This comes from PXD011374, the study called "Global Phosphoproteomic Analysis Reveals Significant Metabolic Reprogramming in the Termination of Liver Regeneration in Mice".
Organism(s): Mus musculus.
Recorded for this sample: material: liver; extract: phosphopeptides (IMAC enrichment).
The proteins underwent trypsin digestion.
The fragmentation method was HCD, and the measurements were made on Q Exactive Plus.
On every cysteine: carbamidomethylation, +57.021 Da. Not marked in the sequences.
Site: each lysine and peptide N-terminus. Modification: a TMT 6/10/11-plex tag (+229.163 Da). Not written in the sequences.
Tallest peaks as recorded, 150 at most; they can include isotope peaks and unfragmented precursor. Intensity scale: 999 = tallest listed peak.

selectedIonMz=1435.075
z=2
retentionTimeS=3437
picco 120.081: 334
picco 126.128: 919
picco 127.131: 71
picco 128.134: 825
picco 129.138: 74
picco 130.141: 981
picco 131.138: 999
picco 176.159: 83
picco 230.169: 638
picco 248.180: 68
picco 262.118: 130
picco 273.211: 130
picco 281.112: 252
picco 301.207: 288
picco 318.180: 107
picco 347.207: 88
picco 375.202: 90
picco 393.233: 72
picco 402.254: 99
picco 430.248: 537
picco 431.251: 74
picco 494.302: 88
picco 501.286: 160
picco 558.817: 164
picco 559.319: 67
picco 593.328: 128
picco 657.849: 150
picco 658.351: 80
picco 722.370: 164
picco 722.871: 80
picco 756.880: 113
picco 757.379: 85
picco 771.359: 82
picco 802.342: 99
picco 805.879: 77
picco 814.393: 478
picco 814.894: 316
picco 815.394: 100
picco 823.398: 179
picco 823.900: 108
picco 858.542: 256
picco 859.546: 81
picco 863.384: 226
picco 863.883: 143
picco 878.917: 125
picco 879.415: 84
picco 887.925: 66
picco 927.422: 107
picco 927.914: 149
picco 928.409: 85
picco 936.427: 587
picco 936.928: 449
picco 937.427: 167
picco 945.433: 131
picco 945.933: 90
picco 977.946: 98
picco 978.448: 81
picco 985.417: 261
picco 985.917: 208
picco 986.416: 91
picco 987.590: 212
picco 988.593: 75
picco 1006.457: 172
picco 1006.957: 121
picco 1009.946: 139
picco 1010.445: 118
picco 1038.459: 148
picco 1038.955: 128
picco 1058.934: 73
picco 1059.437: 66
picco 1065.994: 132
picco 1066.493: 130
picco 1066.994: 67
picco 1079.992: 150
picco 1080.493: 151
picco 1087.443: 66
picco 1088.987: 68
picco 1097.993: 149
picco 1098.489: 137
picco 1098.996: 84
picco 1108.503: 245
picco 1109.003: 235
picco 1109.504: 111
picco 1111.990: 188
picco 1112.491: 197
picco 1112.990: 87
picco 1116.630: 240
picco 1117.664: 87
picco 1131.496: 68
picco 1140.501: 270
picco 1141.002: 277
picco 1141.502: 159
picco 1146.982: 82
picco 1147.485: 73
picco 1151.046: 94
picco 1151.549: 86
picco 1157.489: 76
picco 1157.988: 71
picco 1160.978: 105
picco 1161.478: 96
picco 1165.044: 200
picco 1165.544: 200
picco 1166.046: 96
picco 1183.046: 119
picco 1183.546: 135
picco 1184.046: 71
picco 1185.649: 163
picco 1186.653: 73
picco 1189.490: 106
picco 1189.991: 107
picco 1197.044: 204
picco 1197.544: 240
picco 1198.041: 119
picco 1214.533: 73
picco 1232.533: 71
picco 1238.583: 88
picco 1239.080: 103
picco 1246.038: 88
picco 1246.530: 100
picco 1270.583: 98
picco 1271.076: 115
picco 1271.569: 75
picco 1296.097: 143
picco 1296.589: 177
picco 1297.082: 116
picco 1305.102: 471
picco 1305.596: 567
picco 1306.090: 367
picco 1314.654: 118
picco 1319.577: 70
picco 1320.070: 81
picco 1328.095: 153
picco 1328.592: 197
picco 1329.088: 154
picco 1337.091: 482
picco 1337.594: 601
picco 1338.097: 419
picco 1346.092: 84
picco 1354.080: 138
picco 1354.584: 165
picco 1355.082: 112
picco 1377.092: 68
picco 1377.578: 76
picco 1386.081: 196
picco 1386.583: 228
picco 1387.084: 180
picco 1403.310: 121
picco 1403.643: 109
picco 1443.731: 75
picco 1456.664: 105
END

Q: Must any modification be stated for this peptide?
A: Modified: yes (phosphorylation on S7, phosphorylation on S10 and oxidation on M14).

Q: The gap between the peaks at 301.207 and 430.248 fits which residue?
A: The gap is 129.041, which matches glutamate (E), residue mass 129.043.

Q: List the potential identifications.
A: AEAKEES(ph)EES(ph)DEDM(ox)GFGLFD 0.99

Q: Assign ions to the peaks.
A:
- 120.081: F immonium
- 126.128: tag reporter
- 127.131: tag reporter
- 128.134: tag reporter
- 129.138: tag reporter
- 130.141: tag reporter
- 131.138: tag reporter
- 230.169: cleaved tag
- 262.118: int GFG
- 273.211: a1
- 281.112: y2
- 301.207: b1
- 318.180: int FGL
- 375.202: int GFGL
- 402.254: a2
- 430.248: b2
- 431.251: b2 iso1
- 501.286: b3
- 802.342: y7
- 858.542: b4
- 859.546: b4 iso1
- 863.384: b11-H3PO4++
- 863.883: b11-H3PO4++ iso1
- 985.417: b13-H3PO4++
- 985.917: b13-H3PO4++ iso1
- 986.416: b13-H3PO4++ iso2
- 987.590: b5
- 988.593: b5 iso1
- 1058.934: b14-H3PO4++
- 1059.437: b14-H3PO4++ iso1
- 1087.443: b15-H3PO4++
- 1116.630: b6
- 1160.978: b16-H3PO4++
- 1161.478: b16-H3PO4++ iso1
- 1185.649: b7-H3PO4
- 1186.653: b7-H3PO4 iso1
- 1189.490: b17-H3PO4++
- 1189.991: b17-H3PO4++ iso1
- 1246.038: b18-H3PO4++
- 1246.530: b18-H3PO4++ iso1
- 1319.577: b19-H3PO4++
- 1320.070: b19-H3PO4++ iso1
- 1386.081: p-H3PO4++
- 1386.583: p-H3PO4++ iso1
- 1387.084: p-H3PO4++ iso2
- 1443.731: b9-H3PO4

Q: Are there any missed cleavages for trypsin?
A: Missed cleavages: 1; C-terminal to K4.

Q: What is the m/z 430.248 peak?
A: m/z 430.248: b2, the first 2 residues (AE), charge 1+.

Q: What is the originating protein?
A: Large ribosomal subunit protein uL10 (Rplp0, P14869), residues 298 to 317.

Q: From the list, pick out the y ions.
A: y2 and y7.